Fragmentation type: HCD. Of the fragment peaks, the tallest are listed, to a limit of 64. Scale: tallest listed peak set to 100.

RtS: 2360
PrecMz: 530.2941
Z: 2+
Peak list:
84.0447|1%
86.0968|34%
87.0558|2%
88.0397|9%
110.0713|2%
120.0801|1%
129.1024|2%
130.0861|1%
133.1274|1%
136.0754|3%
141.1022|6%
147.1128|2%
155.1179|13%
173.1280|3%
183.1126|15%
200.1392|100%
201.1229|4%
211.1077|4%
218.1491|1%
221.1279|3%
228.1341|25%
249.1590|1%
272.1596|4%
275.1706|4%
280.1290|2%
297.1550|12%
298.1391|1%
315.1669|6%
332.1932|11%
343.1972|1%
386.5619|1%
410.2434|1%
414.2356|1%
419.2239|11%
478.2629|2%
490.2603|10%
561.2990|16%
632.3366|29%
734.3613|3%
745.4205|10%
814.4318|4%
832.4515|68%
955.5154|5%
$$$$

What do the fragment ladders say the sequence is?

The precursor, m/z 530.2941 with charge state 2+, has neutral mass 1058.574 Da.

y series from the C-terminal end, starting value H2O + H+ (19.018):
y1 147.1128: +128.0950 = K
y2 218.1491: +71.0363 = A
y3 275.1706: +57.0215 = G
y4 332.1932: +57.0226 = G
y5 419.2239: +87.0307 = S
y6 490.2603: +71.0364 = A
y7 561.2990: +71.0387 = A
y8 632.3366: +71.0376 = A
y9 745.4205: +113.0839 = L/I
y10 832.4515: +87.0310 = S
MH+ minus the last y ion: 227.13 = a gap (could be A + R, or L/I + N, or Q + V, in either order)

b series, read from the N-terminus, beginning at a proton (1.007):
b2 228.1341: +227.1268 = a gap (could be A + R, or L/I + N, or Q + V, in either order)
b3 315.1669: +87.0328 = S

These singly charged ions give only part of the sequence: [gap 227.1268]SLAAASGGAK. Any L could be I.

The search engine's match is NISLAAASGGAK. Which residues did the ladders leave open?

227.1268 = NI (calculated 227.127)
The whole peptide comes to 1058.572 Da, against 1058.574 measured.

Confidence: near certain, 99%
Assignments: imm(L/I) at 86.0968, a1 at 87.0558, y1-H2O at 129.1024, y1-NH3 at 130.0861, y1 at 147.1128, a2 at 200.1392, y2-NH3 at 201.1229, b2-NH3 at 211.1077, y2 at 218.1491, b2 at 228.1341, int. SLA at 272.1596, y3 at 275.1706, b3-H2O at 297.1550, b3-NH3 at 298.1391, b3 at 315.1669, y4 at 332.1932, int. SLAA at 343.1972, b4-H2O at 410.2434, y5 at 419.2239, y6 at 490.2603, y7 at 561.2990, y8 at 632.3366, y9 at 745.4205, y10 at 832.4515